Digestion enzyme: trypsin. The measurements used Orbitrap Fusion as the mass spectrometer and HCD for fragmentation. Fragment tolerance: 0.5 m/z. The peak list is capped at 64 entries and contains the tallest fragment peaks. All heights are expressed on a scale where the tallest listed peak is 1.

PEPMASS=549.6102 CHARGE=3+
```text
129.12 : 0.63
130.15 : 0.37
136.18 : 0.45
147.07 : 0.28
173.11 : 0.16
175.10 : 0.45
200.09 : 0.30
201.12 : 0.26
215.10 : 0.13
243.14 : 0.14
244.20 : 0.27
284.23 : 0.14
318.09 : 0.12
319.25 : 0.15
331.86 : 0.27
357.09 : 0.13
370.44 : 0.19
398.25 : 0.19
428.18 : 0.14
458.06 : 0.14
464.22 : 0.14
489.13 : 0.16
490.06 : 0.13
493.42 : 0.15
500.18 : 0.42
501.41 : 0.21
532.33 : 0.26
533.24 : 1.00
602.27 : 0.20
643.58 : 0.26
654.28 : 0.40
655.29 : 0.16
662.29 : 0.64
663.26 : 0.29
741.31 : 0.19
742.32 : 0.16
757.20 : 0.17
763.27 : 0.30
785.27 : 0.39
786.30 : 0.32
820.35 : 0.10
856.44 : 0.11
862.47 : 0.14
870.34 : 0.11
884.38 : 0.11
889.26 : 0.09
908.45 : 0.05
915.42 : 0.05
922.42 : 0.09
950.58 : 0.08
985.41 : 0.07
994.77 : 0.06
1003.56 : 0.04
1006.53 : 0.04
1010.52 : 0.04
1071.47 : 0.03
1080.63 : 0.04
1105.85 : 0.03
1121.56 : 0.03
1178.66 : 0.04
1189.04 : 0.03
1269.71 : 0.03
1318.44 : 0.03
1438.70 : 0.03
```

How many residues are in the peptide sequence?
15 residues.

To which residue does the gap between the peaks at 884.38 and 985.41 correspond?
That is a gap of 101.03, so it matches threonine (T) (residue mass 101.05).

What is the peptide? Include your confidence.
RDIDPGMVTPTTSTR (99%)

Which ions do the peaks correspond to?
y1 +R = 175.10, y4 +TST = 464.22, y6 +PT = 662.29, y6 2+ = 331.86, y7 +T = 763.27, y8 +V = 862.47, b4 = 500.18, b6 +PG = 654.28, b7 +M = 785.27, b8 +V = 884.38, b9 +T = 985.41, b9 2+ = 493.42, a1 = 129.12, a3 = 357.09, b10-H2O 2+ or b10-NH3 2+ = 533.24, b6 M+1 = 655.29, y6 M+1 = 663.26

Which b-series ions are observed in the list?
b4, b6, b7, b8 and b9.